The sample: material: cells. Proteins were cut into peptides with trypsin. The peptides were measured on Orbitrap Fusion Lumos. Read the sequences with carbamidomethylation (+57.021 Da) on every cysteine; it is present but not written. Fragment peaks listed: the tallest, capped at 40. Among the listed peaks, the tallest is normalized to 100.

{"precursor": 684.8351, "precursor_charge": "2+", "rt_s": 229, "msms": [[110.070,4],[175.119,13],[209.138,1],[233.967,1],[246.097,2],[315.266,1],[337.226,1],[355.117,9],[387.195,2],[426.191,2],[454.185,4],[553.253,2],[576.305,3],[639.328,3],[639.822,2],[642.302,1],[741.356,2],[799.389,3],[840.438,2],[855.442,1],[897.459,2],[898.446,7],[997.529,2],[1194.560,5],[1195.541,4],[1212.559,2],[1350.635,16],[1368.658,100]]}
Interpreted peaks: {"175.119": "y(1)", "387.195": "y(3)", "576.305": "y(9)^2+", "355.117": "b(3)", "454.185": "b(4)", "553.253": "b(5)", "799.389": "y(6)-NH3", "897.459": "y(7)-H2O", "898.446": "y(7)-NH3", "997.529": "y(8)-NH3", "426.191": "a(4)", "1368.658": "parent", "110.070": "imm H"}
Peptide: GCHVVCIRPDR (high, 99%)
Modifications: only the fixed ones
Chemical formula: C55H93N21O16S2
Calculated monoisotopic mass: 1367.6551 Da
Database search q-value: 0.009
Order not shown by the fragments: G1-C2, C6-R8, P9-D10